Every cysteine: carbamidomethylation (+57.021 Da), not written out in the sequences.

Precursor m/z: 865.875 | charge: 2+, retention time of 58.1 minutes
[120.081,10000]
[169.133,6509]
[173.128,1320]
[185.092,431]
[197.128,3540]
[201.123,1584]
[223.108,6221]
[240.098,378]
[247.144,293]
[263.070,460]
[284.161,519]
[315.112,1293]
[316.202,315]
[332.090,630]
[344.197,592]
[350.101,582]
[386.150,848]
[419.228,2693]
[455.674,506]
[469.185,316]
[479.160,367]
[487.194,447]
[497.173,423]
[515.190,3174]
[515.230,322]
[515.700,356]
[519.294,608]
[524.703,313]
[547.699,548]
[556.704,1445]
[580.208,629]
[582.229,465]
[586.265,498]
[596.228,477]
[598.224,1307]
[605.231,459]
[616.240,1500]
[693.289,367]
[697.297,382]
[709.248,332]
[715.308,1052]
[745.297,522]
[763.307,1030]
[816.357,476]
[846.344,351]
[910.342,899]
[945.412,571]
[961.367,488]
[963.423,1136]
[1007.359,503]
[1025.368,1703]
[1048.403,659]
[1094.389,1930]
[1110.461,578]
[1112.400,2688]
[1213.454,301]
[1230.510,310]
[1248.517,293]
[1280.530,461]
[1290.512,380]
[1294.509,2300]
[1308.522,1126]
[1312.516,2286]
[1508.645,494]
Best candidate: VTPGCAETFM[+15.9949]DSPVFG
Probability correct: 99%
Alternative assignments: -
Molecular formula: C75H111N17O26S2 | Share of listed intensity explained: 70% | Cleavages seen: 9 of 15 | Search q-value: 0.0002
Peak annotations:
m/z 120.08: immonium F
m/z 169.13: internal PV-CO
m/z 173.13: a2
m/z 185.09: internal SP
m/z 197.13: internal PV
m/z 201.12: b2
m/z 223.11: y2
m/z 247.14: internal VF
m/z 263.07: internal M[+15.9949]D
m/z 284.16: internal SPV
m/z 315.11: internal PGC
m/z 332.09: internal M[+15.9949]DS-H2O
m/z 344.20: internal PVF
m/z 350.10: internal M[+15.9949]DS
m/z 386.15: internal PGCA
m/z 419.23: y4
m/z 497.17: internal FM[+15.9949]DS
m/z 515.19: internal PGCAE
m/z 515.23: b5
m/z 586.27: b6
m/z 616.24: internal PGCAET
m/z 697.30: b7-H2O
m/z 715.31: b7
m/z 816.36: b8
m/z 945.41: b9-H2O
m/z 963.42: b9
m/z 1110.46: b10
m/z 1248.52: b12-CH4SO
m/z 1294.51: b12-H2O
m/z 1312.52: b12
m/z 1508.65: b14

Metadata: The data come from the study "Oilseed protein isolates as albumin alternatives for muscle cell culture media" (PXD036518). Digestion enzyme: trypsin. The peptide ions were fragmented by HCD; the mass spectrometer was Orbitrap Exploris 480.